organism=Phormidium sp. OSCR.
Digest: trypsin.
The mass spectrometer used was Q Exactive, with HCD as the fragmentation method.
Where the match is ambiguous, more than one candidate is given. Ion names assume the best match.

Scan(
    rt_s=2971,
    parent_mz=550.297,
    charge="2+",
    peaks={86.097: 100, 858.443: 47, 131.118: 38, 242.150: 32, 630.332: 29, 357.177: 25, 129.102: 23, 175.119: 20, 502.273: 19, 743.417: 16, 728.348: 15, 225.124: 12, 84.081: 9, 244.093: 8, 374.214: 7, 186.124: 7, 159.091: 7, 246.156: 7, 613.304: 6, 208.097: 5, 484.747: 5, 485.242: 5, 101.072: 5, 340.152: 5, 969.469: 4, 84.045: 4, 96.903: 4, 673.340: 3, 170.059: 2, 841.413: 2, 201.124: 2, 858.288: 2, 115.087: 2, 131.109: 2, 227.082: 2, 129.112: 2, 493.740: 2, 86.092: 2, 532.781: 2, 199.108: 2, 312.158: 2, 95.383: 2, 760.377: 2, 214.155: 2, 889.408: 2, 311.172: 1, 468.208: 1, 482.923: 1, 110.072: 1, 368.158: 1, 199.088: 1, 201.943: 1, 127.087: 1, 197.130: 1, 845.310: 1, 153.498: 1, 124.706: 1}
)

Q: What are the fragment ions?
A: 175.119 -> y1; 246.156 -> y2; 374.214 -> y3; 502.273 -> y4; 630.332 -> y5; 743.417 -> y6; 858.443 -> y7; 242.150 -> b2; 357.177 -> b3; 485.242 -> y4-NH3; 613.304 -> y5-NH3; 841.413 -> y7-NH3; 969.469 -> y8-NH3; 484.747 -> y8-H2O²⁺; 225.124 -> b2-NH3; 340.152 -> b3-NH3; 214.155 -> a2; 244.093 -> int QD; 84.045 -> imm(Q-NH3); 86.097 -> imm(L/I); 101.072 -> imm(Q); 129.112 -> imm(R)

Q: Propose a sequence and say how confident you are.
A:
1. LQDIQQQAR: almost certain, 99%

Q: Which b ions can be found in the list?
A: b2 and b3.

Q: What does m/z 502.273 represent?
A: For m/z 502.273, the assignment is y4: the last 4 residues (QQAR), charge 1+.

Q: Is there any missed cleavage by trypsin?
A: No.